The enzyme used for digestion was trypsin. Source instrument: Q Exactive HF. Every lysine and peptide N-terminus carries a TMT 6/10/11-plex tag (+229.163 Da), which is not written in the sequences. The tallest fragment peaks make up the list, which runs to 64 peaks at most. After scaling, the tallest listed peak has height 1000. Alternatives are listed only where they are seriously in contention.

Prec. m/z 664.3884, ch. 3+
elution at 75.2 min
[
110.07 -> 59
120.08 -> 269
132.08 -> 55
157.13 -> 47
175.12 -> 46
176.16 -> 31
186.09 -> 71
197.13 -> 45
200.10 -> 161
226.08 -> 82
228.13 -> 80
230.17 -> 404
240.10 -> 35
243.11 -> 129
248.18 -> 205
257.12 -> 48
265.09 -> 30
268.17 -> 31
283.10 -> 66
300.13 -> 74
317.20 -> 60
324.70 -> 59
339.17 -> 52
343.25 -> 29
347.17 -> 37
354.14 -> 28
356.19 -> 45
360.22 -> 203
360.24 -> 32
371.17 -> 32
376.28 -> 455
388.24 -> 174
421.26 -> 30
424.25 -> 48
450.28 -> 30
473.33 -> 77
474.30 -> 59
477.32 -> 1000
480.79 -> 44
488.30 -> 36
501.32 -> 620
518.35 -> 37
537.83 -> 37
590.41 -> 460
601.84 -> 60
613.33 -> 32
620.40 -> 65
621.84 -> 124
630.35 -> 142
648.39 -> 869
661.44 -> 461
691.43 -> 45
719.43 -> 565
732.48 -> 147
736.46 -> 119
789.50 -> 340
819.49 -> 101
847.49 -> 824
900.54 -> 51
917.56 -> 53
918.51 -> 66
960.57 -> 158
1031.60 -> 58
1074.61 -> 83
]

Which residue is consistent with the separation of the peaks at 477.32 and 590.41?
Between the peaks lies a gap of 113.09, matching leucine or isoleucine (L/I), for which the residue mass is 113.08.

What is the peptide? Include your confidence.
SALFAQLNQGAAITK
Chance of being right: 99%
Other possibilities: -

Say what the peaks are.
imm. F 120.08, internal QG 186.09, internal AQ 200.10, internal LN 228.13, intact tag 230.17, internal NQ 243.11, internal QGA 257.12, internal NQG 300.13, b1 317.20, internal FAQ 347.17, internal QLN 356.19, a2 360.24, internal NQGA 371.17, y1 376.28, b2 388.24, y7-H2O++ 450.28, a3 473.33, y2 477.32, b3 501.32, y3 590.41, a4 620.40, b4 648.39, y4 661.44, a5 691.43, b5 719.43, y5 732.48, y6 789.50, a6 819.49, b6 847.49, y7-NH3 900.54, y7 917.56, b7 960.57, y8 1031.60, b8 1074.61

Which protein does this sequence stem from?
RNA-binding protein 24 (CAP2, A0A5F5PW32), residues 377 to 391.

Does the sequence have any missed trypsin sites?
Zero missed sites.

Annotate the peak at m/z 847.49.
The peak at m/z 847.49 is b6: the first 6 residues (SALFAQ), charge 1+.